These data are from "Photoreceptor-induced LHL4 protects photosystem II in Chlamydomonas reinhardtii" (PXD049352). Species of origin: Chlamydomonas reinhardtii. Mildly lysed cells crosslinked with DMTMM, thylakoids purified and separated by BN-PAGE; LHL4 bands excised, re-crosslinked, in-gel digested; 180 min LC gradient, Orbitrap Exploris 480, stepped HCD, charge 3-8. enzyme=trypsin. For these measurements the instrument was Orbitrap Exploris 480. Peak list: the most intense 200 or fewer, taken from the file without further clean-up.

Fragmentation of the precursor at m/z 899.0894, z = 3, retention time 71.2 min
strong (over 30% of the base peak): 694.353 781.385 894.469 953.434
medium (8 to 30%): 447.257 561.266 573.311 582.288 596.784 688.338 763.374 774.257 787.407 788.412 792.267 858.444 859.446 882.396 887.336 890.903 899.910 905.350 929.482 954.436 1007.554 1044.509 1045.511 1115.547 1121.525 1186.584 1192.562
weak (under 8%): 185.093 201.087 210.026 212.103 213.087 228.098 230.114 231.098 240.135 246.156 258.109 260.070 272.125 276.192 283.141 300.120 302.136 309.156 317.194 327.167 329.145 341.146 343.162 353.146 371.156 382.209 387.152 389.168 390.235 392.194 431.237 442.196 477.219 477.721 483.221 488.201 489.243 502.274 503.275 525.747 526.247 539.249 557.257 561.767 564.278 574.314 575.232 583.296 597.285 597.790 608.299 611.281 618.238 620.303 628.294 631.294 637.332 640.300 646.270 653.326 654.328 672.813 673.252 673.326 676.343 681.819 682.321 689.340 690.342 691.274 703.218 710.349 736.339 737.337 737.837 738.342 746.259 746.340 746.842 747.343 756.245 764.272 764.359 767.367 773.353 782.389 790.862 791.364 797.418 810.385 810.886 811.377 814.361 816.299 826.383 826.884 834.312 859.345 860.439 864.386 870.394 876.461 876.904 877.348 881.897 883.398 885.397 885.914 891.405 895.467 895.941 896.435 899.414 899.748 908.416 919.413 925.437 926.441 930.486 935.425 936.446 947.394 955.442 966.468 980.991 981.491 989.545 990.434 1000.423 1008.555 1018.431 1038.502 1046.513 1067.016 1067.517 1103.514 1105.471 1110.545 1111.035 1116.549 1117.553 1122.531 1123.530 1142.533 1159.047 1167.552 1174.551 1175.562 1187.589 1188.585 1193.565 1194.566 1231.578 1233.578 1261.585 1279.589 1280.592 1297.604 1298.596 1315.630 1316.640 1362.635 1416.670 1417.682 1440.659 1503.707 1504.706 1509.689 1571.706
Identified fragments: 246.156: y2, 317.194: y3, 431.237: y4, 502.274: y5, 573.311: y6, 688.338: y7, 787.407: y8, 858.444: y9, 929.482: y10, 1044.509: y11, 1115.547: y12, 1186.584: y13, 1315.630: y14, 1416.670: y15, 1503.707: y16, 201.087: b2, 272.125: b3, 582.288: b6, 653.326: b7, 327.167: b7++, 710.349: b8, 767.367: b9, 882.396: b10, 953.434: b11, 477.219: b11++, 525.747: b12++, 1121.525: b13, 561.266: b13++, 1192.562: b14, 596.784: b14++, 1279.589: b15, 640.300: b15++, 1509.689: b17, 790.862: b18++, 826.383: b19++, 919.413: b21++, 1297.604: y14-H2O, 1298.596: y14-NH3, 564.278: b6-H2O, 864.386: b10-H2O, 935.425: b11-H2O, 1103.514: b13-H2O, 1174.551: b14-H2O, 1261.585: b15-H2O, 631.294: b15-H2O++, 1362.635: b16-H2O, 681.819: b16-H2O++, 746.340: b17-H2O++, 925.437: a11, 212.103: int(AAS-H2O), 213.087: int(TE-H2O), 230.114: int(AAS), 231.098: int(TE), 240.135: int(APA), 258.109: int(AAD), 302.136: int(TEA), 329.145: int(AADA), 341.146: int(GDAP), 382.209: int(AE[-18.0106]AK), 387.152: int(EAAD), 389.168: int(ASTE), 557.257: int(PAASTE), 477.721: b11++ M+1, 503.275: y5 M+1, 526.247: b12++ M+1, 561.767: b13++ M+1, 574.314: y6 M+1, 583.296: b6 M+1, 597.285: b14++ M+1, 597.790: b14++ M+2, 654.328: b7 M+1, 682.321: b16-H2O++ M+1, 689.340: y7 M+1, 690.342: y7 M+2, 746.842: b17-H2O++ M+1, 747.343: b17-H2O++ M+2, 788.412: y8 M+1, 791.364: b18++ M+1, 826.884: b19++ M+1, 859.446: y9 M+1, 883.398: b10 M+1, 926.441: a11 M+1, 930.486: y10 M+1, 954.436: b11 M+1, 955.442: b11 M+2, 1045.511: y11 M+1, 1046.513: y11 M+2, 1116.549: y12 M+1, 1117.553: y12 M+2, 1122.531: b13 M+1, 1123.530: b13 M+2, 1175.562: b14-H2O M+1, 1187.589: y13 M+1, 1188.585: y13 M+2, 1193.565: b14 M+1, 1194.566: b14 M+2, 1280.592: b15 M+1, 1316.640: y14 M+1, 1417.682: y15 M+1, 1504.706: y16 M+1
Match: EAAE[-18.0106]AKAGGDAPAASTEAADAAVDAANAAR, 35%; alternatively E[-18.0106]AAEAKAGGDAPAASTEAADAAVDAANAAR, 35%; alternatively EAAEAKAGGD[-18.0106]APAASTEAADAAVDAANAAR, 15%
Source protein: Uncharacterized protein (CHLRE_12g549350v5, A0A2K3D6A0)
Location: 103-132
Organism: Chlamydomonas reinhardtii
Precursor neutral mass: 2694.246 Da